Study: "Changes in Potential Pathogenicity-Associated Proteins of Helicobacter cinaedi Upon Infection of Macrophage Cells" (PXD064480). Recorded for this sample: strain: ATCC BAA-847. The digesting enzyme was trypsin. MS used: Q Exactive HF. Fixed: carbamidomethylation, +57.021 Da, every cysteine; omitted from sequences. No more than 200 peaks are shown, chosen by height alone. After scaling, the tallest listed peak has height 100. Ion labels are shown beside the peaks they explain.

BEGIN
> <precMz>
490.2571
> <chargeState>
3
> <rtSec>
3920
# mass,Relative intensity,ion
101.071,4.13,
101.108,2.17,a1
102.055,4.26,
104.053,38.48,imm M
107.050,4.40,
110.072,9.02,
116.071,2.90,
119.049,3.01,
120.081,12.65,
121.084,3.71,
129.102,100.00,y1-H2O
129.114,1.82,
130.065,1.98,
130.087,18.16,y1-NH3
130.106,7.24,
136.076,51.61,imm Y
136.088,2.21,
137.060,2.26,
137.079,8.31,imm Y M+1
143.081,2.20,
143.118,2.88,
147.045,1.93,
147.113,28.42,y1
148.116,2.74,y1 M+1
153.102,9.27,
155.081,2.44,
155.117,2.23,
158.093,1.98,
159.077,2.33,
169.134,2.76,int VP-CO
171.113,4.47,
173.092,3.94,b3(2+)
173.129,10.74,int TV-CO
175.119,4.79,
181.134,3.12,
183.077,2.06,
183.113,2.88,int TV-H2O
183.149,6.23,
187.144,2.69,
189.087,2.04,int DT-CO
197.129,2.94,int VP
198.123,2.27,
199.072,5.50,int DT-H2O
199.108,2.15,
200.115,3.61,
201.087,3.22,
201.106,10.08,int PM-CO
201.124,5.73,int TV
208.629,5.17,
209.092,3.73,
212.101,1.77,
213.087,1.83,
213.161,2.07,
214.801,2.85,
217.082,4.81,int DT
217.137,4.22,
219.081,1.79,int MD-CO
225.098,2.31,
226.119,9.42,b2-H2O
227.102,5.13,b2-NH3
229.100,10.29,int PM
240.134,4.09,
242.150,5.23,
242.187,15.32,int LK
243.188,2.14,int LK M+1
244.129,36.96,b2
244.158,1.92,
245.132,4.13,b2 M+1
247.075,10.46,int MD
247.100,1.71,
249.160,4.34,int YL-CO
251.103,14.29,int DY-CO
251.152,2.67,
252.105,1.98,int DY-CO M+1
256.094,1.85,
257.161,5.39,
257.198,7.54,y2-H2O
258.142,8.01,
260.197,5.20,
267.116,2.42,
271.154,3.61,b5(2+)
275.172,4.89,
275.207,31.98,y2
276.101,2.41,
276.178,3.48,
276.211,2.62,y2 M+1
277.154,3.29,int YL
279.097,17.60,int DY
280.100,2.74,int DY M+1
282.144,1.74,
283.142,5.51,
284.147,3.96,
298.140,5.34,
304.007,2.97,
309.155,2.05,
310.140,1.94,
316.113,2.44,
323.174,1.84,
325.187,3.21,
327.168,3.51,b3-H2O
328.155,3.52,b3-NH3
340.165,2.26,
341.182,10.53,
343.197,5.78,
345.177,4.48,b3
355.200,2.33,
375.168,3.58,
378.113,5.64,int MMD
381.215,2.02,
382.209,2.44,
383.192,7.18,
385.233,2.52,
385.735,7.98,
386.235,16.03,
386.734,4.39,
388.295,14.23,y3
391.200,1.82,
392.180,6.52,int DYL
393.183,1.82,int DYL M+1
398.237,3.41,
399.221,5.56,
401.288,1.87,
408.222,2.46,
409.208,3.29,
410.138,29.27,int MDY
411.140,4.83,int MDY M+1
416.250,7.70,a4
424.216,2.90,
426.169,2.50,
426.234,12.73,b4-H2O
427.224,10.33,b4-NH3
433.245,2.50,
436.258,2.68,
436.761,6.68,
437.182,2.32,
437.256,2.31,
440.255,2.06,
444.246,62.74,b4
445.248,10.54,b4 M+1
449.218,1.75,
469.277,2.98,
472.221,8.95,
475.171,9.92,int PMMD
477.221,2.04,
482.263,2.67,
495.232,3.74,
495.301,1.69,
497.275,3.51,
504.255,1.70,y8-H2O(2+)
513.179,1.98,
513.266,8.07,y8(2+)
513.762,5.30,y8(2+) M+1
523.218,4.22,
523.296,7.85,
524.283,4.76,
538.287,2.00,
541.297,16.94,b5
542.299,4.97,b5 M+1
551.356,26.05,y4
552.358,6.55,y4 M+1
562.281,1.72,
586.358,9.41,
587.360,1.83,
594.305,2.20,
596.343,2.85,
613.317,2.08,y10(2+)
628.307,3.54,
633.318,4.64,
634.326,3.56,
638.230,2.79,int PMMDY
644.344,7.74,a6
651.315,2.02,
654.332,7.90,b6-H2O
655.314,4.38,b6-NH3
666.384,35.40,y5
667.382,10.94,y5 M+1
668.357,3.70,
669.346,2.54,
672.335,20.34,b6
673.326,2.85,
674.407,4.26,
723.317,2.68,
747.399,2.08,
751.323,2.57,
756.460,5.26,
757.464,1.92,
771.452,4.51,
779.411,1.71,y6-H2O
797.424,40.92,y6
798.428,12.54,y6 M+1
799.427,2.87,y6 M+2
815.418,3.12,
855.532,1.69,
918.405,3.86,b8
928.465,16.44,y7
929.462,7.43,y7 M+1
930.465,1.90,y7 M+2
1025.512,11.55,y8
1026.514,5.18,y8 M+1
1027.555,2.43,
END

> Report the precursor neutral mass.
The m/z less the proton mass (1.00728), all multiplied by 3, is 1467.749 Da.

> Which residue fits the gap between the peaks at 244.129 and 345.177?
Gap 101.048: threonine (T), residue mass 101.048.

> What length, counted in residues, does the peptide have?
It contains 12 residues.

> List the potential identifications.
{"KDTVPMMDYLKK": "near certain"}

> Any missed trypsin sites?
Cleavage did not occur after K1 and K11; the total is 2.

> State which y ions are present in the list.
y1, y2, y3, y4, y5, y6, y7, y8 and y10.